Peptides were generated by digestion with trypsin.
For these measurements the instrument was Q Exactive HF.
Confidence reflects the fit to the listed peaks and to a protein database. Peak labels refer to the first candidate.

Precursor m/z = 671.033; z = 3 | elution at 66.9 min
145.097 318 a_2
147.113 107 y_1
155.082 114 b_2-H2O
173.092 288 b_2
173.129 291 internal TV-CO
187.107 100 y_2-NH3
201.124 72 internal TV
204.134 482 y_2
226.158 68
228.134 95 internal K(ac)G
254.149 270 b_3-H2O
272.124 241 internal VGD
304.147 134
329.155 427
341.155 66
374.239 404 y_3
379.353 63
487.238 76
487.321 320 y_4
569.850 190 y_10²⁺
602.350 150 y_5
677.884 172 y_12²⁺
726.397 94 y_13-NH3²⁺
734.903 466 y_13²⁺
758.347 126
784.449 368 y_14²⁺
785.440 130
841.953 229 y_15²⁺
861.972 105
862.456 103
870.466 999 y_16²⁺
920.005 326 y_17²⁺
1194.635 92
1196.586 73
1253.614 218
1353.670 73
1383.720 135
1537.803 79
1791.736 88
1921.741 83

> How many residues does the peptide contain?
The peptide is 19 residues long.

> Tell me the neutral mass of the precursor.
2010.077 Da = 3 × (m/z − 1.00728).

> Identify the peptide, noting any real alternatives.
ATVGDVNTDRPGLLDLK(ac)GK (secure)

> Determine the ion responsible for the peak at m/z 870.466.
The peak at m/z 870.466 is y_16²⁺: the last 16 residues (GDVNTDRPGLLDLKGK), charge 2+.

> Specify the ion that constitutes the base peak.
It is y_16²⁺ at m/z 870.466: the last 16 residues (GDVNTDRPGLLDLKGK), charge 2+.

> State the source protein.
Acyl-CoA-binding protein (Dbi, P31786), residues 35 to 53.